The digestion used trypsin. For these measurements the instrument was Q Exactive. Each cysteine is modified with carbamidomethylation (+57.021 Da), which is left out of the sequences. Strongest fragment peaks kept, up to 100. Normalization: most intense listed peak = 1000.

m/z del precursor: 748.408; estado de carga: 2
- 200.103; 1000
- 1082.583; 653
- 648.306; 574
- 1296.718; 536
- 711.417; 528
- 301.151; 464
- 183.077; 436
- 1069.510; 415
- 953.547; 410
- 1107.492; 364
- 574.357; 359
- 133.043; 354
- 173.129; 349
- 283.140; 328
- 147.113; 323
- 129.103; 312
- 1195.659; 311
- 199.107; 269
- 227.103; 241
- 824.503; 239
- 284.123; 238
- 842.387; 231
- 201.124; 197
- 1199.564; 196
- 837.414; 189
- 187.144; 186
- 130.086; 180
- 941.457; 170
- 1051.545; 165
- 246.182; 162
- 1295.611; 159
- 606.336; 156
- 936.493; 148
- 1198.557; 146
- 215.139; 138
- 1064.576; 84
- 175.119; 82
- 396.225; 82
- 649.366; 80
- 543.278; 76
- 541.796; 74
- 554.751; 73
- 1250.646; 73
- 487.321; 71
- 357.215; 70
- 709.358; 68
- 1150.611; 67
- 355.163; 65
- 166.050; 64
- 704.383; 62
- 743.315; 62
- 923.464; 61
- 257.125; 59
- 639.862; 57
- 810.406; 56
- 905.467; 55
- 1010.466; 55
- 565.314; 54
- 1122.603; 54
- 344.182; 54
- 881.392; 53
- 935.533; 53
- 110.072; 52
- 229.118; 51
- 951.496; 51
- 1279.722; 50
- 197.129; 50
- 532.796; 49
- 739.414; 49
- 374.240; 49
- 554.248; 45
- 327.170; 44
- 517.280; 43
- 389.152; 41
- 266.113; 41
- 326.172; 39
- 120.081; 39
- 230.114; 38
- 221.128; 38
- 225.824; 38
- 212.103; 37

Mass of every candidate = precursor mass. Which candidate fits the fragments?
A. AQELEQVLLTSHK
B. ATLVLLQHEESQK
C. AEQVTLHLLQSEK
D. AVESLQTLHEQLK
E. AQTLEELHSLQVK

Best fit: E
Count the b and y ions that match: 3 for A, 1 for B, 1 for C, 1 for D and 16 for E.

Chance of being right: 0.99
Marked peaks: 147.11 is y1, 246.18 is y2, 374.24 is y3, 487.32 is y4, 574.36 is y5, 711.42 is y6, 824.50 is y7, 953.55 is y8, 1082.58 is y9, 541.80 is y9(2+), 1195.66 is y10, 1296.72 is y11, 200.10 is b2, 301.15 is b3, 543.28 is b5, 1250.65 is b11, 129.10 is y1-H2O, 130.09 is y1-NH3, 357.22 is y3-NH3, 935.53 is y8-H2O, 1064.58 is y9-H2O, 532.80 is y9-H2O(2+), 639.86 is y11-H2O(2+), 704.38 is y12-NH3(2+), 183.08 is b2-NH3, 283.14 is b3-H2O, 284.12 is b3-NH3, 396.23 is b4-H2O, 173.13 is int. SL-CO, 187.14 is int. TL-CO, 197.13 is int. TL-H2O, 201.12 is int. SL, 212.10 is int. QT-H2O, 215.14 is int. TL, 230.11 is int. QT, 326.17 is int. TLE-H2O, 344.18 is int. TLE, 110.07 is imm. H